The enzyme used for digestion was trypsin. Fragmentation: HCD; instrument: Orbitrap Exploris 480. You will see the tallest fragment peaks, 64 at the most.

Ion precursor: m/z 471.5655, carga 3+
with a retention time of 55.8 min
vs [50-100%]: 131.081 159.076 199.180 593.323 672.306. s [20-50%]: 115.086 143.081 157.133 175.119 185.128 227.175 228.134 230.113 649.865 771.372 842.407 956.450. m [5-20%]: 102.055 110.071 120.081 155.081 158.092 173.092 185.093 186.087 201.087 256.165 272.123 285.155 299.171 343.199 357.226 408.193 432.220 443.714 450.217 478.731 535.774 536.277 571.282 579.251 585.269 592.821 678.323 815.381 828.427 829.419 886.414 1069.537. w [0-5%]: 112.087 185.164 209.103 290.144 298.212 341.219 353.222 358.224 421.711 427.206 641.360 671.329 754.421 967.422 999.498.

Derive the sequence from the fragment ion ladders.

For precursor m/z 471.5655 and charge 3+: neutral mass 1411.675 Da.

The y-ion series, read from the C-terminus, with a start of 19.018 (water plus a proton):
y1 175.119: +156.101 = R
y 450.217: +275.098 = a gap, perhaps M(+15.99) + Q
y 579.251: +129.034 = E
y 678.323: +99.072 = V
y 815.381: +137.058 = H
y 886.414: +71.033 = A
y 999.498: +113.084 = L/I
MH+ - last y ion: 413.18 = a gap, left open

b ions, from the N-terminus, starting at a proton (1.007):
b2 143.081: +142.074 = possibly A + A
b3 272.123: +129.042 = E

Given the precursor mass, the b ion at 272.123 and the y ion at 999.498 break bonds that are 142.07 apart: possibly A + A

Partial sequence: <142.074>E<142.07>LAHVE<275.098>R. Mass does not tell L from I, so L stands for either.

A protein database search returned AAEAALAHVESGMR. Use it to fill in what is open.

The gap of 142.074 is AA, calculated 142.074.
The gap of 142.07 is AA, calculated 142.074.
The gap of 275.098 is SGM, calculated 275.094.
The whole peptide comes to 1411.688 Da, against 1411.675 measured.

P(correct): 0.90
Fragment matches: [(102.055, "imm(E)"), (110.071, "imm(H)"), (112.087, "imm(R-17)"), (115.086, "a2"), (143.081, "b2"), (158.092, "y1-17"), (175.119, "y1"), (256.165, "internal-AAL"), (272.123, "b3"), (408.193, "y7^2"), (443.714, "y8^2"), (450.217, "y4"), (535.774, "y10^2"), (536.277, "y10^2 M+1"), (571.282, "y11^2"), (579.251, "y5"), (671.329, "y13^2"), (678.323, "y6"), (815.381, "y7"), (886.414, "y8"), (999.498, "y9")]
Further peaks fit a co-eluting peptide: SAALLNAVSGTHDR (3+), giving b2 159.076, b3 230.113, y2 290.144, b4 343.199, y3 427.206, y5 585.269, b7 641.360, y6 672.306, y7 771.372, y8 842.407, y9 956.450, y10 1069.537